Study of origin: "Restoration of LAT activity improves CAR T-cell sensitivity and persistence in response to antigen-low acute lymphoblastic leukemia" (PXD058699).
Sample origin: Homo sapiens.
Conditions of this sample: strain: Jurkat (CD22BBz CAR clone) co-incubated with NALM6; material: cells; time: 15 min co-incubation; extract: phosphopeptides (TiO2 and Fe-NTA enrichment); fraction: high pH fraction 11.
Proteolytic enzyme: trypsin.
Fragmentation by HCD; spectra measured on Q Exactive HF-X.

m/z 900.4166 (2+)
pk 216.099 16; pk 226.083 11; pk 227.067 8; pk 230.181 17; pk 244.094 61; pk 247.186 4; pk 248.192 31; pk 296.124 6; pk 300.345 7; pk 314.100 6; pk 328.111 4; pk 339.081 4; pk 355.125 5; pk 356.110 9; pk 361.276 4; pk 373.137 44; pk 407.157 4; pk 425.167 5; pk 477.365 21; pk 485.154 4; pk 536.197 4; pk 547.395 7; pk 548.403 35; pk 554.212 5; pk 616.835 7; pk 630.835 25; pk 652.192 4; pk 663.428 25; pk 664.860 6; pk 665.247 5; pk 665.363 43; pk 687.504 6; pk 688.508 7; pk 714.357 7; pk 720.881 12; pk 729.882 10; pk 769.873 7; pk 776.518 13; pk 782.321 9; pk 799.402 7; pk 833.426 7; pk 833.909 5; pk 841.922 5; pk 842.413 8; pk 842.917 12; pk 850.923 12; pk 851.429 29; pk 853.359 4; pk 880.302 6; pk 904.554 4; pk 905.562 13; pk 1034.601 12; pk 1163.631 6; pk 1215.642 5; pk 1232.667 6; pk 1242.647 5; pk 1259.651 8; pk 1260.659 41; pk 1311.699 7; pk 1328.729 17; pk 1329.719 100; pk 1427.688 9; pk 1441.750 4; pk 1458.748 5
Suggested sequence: NEEPS(+79.97)EEEIDAPK(+4.03)PK(+4.03) [secure, 99%]
Molecular formula: C72H107[2H]8N18O33P
Calculated mass: 1798.8114 Da
Precursor error: +4.0 ppm
Matched intensity: 66%
Bond coverage: 10 of 14
Protein: Nucleolar RNA helicase 2 (DDX21, Q9NR30)
Protein positions: 117-131
Neutral mass: 1798.819 Da
Matched peaks:
248.192  y2+ +PK(+4.03)
477.365  y4+ +PK(+4.03)
548.403  y5+ +A
663.428  y6+ +D
776.518  y7+ +I
905.562  y8+ +E
1034.601  y9+ +E
1163.631  y10+ +E
1427.688  y12+ +PS(+79.97)
714.357  y12++
244.094  b2+ +NE
373.137  b3+ +E
230.181  y2-H2O+
1232.667  y11-H3PO4+
616.835  y11-H3PO4++
1329.719  y12-H3PO4+
665.363  y12-H3PO4++
1458.748  y13-H3PO4+
729.882  y13-H3PO4++
769.873  y13-H2O++
226.083  b2-H2O+
227.067  b2-NH3+
355.125  b3-H2O+
356.110  b3-NH3+
216.099  a2+
851.429  precursor-H3PO4++
652.192  PS(+79.97)EEE internal